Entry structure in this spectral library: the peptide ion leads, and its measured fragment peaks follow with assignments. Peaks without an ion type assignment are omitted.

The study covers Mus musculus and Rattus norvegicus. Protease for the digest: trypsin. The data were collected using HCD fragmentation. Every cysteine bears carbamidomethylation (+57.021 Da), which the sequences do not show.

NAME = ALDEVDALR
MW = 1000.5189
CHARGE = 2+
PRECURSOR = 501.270
m/z (Th),height,ion
102.056,58,imm E
112.088,30,imm R-NH3
157.134,999,a2
158.093,55,y1-NH3
175.120,302,y1
185.129,284,b2
201.124,101,int(LD-CO)
217.083,56,int(DE-CO)
229.119,81,int(LD)
245.077,156,int(DE)
271.178,65,y2-NH3
288.205,55,y2
300.157,134,b3
342.216,39,y3-NH3
344.146,33,int(DEV)
359.242,313,y3
457.238,32,y4-NH3
474.270,252,y4
573.338,300,y5
684.368,57,y6-H2O
702.379,317,y6
799.398,43,y7-H2O
800.389,42,y7-NH3
817.407,972,y7
930.497,43,y8
$$$$
Estimated confidence: 99%

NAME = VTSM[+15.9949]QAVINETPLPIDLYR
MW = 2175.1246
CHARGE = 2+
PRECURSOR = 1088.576
m/z (Th),height,ion
136.077,129,imm Y
175.119,204,y1
201.124,88,b2
235.077,79,int(SM[+15.9949])
270.147,81,b3-H2O
276.103,150,int(M[+15.9949]Q)
299.175,70,int(QAV)
338.184,134,y2
363.136,191,int(SM[+15.9949]Q)
417.184,69,b4-H2O
434.172,226,int(SM[+15.9949]QA)
435.195,62,b4
446.206,113,int(M[+15.9949]QAV)
451.269,494,y3
563.250,122,b5
566.297,230,y4
570.286,114,b6-CH4SO
616.276,243,b6-H2O
617.268,121,b6-NH3
634.289,461,b6
705.366,87,a7
715.347,149,b7-H2O
733.356,310,b7
776.433,742,y6
846.438,91,b8
986.565,999,y8
1216.665,190,y10
1313.683,105,y11-NH3
1330.707,797,y11
1443.792,680,y12
1542.854,229,y13
1613.886,110,y14
$$$$
Estimated confidence: 99%

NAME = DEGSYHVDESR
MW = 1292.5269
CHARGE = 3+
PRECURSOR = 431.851
m/z (Th),height,ion
102.056,336,imm E
110.072,952,imm H
112.087,94,imm R-NH3
136.076,653,imm Y
158.093,212,y1-NH3
175.120,650,y1
217.083,999,a2
245.078,301,b2
262.152,581,y2
301.131,197,int(YH)
352.163,104,int(HVD)
371.679,684,y6²⁺
391.196,474,y3
445.186,236,int(GSYH)
453.211,160,y7²⁺
489.193,99,y4-NH3
506.224,840,y4
525.234,373,y9²⁺
605.292,872,y5
742.349,250,y6
$$$$
Estimated confidence: 99%

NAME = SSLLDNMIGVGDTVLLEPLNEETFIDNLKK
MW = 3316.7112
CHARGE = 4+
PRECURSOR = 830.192
m/z (Th),height,ion
120.082,362,imm F
129.103,279,y1-H2O
147.114,117,y1
157.098,94,int(GV)
183.150,419,int(PL-CO)
185.166,91,int(VL-CO)
199.182,233,int(LL-CO)
201.124,123,int(SL)
211.146,200,int(PL)
213.160,78,int(VL)
215.141,85,int(LE-CO)
227.176,178,int(LL)
228.136,90,int(LN)
230.078,92,int(DN)
243.135,124,int(LE)
256.094,126,int(GDT-H2O)
270.146,287,b3-H2O
274.104,127,int(GDT)
275.208,115,y2
288.156,130,b3
325.189,92,int(PLN)
343.160,80,int(LDN)
401.242,107,b4
502.336,153,y4
583.275,93,int(PLNEE)
613.283,106,b6-NH3
617.363,140,y5
675.853,87,y11²⁺
676.356,91,y11²⁺ 13C
730.449,124,y6
761.344,125,b7
771.909,81,y13-H2O²⁺
772.409,147,y13-NH3²⁺
780.919,999,y13²⁺
836.442,205,y14-H2O²⁺
836.933,235,y14-NH3²⁺
845.443,101,y14²⁺
877.518,87,y7
901.980,121,y15²⁺
902.481,160,y15²⁺ 13C
931.474,87,b9
958.533,139,y16²⁺
978.565,167,y8
1030.526,82,b10
1107.590,129,y9
1236.655,96,y10
1350.709,177,y11
1560.823,211,y13
$$$$
Estimated confidence: 99%

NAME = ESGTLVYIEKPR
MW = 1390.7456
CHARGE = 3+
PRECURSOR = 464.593
m/z (Th),height,ion
102.056,184,a1
131.082,222,int(GT-CO)
136.076,631,imm Y
141.066,68,int(GT-H2O)
159.078,116,int(GT)
175.120,227,y1
185.166,276,int(LV-CO)
187.145,150,int(TL-CO)
189.088,154,a2
199.072,218,b2-H2O
213.161,153,int(LV)
215.140,145,int(TL)
217.084,64,b2
226.158,59,int(KP)
235.145,200,int(VY-CO)
249.161,218,int(YI-CO)
255.148,70,y2-NH3
263.140,118,int(VY)
272.173,267,y2
277.155,63,int(YI)
321.702,139,y5²⁺
357.142,156,b4-H2O
376.227,60,int(LVY)
400.268,323,y3
403.234,473,y6²⁺
452.768,281,y7²⁺
509.312,123,y8²⁺
511.302,54,y4-H2O
529.312,760,y4
642.396,634,y5
805.460,999,y6
904.527,265,y7
$$$$
Estimated confidence: 99%

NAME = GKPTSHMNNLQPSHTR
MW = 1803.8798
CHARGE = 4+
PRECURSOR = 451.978
m/z (Th),height,ion
101.072,103,imm Q
110.072,119,imm H
169.099,82,b2-NH3
175.120,111,y1
186.125,203,b2
276.168,80,y2
299.159,124,y5²⁺
354.680,54,y6-NH3²⁺
413.228,91,y3
423.200,47,int(PTSH)
484.228,91,b9²⁺
500.262,100,y4
579.301,88,y5-H2O
580.292,54,y5-NH3
597.313,999,y5
667.823,41,y11²⁺
708.342,108,y6-NH3
725.374,82,y6
$$$$
Estimated confidence: 99%